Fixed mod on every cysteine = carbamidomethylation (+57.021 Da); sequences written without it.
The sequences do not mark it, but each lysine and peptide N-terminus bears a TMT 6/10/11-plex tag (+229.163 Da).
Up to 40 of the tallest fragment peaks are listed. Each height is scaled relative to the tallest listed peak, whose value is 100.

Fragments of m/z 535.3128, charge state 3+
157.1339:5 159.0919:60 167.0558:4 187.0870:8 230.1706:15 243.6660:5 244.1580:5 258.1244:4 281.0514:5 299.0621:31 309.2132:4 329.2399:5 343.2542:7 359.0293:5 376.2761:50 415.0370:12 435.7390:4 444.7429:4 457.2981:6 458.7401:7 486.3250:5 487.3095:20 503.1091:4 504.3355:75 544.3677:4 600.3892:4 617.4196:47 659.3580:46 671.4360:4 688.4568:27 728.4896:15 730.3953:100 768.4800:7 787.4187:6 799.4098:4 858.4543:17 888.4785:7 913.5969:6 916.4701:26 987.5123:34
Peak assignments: y1 +K at 376.2761; y2 +Q at 504.3355; y3 +L at 617.4196; y3++ at 309.2132; y4 +A at 688.4568; b1 +V at 329.2399; b2 +Q at 457.2981; b4 +SD at 659.3580; b5 +A at 730.3953; b6 +W at 916.4701; b7 +A at 987.5123; y2-H2O at 486.3250; y2-NH3 at 487.3095; y2-NH3++ at 244.1580; y3-NH3 at 600.3892; y4-NH3 at 671.4360; a6 at 888.4785; int AW at 258.1244; immonium W at 159.0919; cleaved tag at 230.1706
Sequence: VQSDAWALQK (high, 99%)
Formula: C67[13C]8H120N16[15N]2O20
Calculated mass: 1602.9135 Da
Intensity explained: 77%
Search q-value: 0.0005
Stretches of unproven order: S3-D4

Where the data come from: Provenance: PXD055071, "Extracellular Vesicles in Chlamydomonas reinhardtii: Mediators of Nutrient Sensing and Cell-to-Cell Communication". Source species: Chlamydomonas reinhardtii. Sample conditions: material: extracellular vesicles from culture medium. Digestion was done with trypsin. The instrument in this experiment was Orbitrap Fusion; ions were fragmented by HCD.